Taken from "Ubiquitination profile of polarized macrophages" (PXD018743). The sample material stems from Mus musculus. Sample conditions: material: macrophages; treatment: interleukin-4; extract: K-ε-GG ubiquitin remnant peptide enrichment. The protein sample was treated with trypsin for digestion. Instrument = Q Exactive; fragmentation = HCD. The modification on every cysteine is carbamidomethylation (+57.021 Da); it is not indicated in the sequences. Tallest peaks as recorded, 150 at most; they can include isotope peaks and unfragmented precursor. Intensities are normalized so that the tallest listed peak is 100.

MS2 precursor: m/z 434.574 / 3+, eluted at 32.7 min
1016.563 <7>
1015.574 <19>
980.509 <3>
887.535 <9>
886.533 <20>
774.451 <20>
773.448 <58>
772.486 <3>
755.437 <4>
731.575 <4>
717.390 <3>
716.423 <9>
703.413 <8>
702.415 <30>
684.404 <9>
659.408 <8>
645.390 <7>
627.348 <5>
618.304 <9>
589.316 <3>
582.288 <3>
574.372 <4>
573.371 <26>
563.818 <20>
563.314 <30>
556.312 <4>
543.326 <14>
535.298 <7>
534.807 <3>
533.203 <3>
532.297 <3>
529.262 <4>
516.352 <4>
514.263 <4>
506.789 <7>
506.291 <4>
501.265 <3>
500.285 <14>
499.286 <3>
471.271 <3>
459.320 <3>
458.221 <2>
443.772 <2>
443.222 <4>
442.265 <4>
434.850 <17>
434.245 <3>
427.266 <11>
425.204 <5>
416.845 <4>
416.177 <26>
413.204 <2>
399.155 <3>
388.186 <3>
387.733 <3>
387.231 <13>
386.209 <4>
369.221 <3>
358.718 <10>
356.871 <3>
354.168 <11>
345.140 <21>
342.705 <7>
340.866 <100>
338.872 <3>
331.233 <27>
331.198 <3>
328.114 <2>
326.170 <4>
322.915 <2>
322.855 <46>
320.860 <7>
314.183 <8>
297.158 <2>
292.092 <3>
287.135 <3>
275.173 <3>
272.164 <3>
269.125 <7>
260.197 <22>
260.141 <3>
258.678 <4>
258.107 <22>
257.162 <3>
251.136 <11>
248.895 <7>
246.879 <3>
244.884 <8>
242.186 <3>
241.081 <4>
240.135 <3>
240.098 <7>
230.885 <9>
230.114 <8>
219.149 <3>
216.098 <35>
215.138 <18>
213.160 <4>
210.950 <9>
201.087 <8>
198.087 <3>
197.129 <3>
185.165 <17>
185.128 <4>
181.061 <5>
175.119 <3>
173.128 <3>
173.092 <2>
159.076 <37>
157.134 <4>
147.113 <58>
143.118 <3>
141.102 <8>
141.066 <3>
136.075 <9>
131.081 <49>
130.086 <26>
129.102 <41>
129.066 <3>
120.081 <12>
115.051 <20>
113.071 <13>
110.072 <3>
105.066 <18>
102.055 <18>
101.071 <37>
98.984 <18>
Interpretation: ASQEIAEK[GG]ALK
Est. probability: 99%
Mods: a diglycine remnant of ubiquitin on K8
Elemental formula: C55H96N16O20
Calculated monoisotopic mass: 1300.6987 Da
Cleavages seen: 9 of 10
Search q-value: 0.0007
Order not fixed by the main ion series: A1-S2
Annotation: y1 +K at 147.113, y2 +L at 260.197, y3 +A at 331.233, y4 +K[GG] at 573.371, y5 +E at 702.415, y6 +A at 773.448, y6(2+) at 387.231, y7 +I at 886.533, y7(2+) at 443.772, y8 +E at 1015.574, b2 +AS at 159.076, b3 +Q at 287.135, b4 +E at 416.177, b5 +I at 529.262, y1-H2O at 129.102, y1-NH3 at 130.086, y2-H2O at 242.186, y5-H2O at 684.404, y5-H2O(2+) at 342.705, y6-H2O at 755.437, y8-H2O(2+) at 499.286, y9-H2O(2+) at 563.314, b2-H2O at 141.066, b3-H2O at 269.125, b4-NH3 at 399.155, b6-H2O at 582.288, a2 at 131.081, a5 at 501.265, internal-SQE at 345.140, internal-K[GG]AL at 427.266, internal-AEK[GG] at 443.222, internal-SQEI at 458.221, internal-AEK[GG]A at 514.263, internal-IAEK[GG] at 556.312, Q immonium at 101.071, E immonium at 102.055, y6(2+) iso1 at 387.733, y9-H2O(2+) iso1 at 563.818, y4 iso1 at 574.372, y5 iso1 at 703.413, y6 iso1 at 774.451, y7 iso1 at 887.535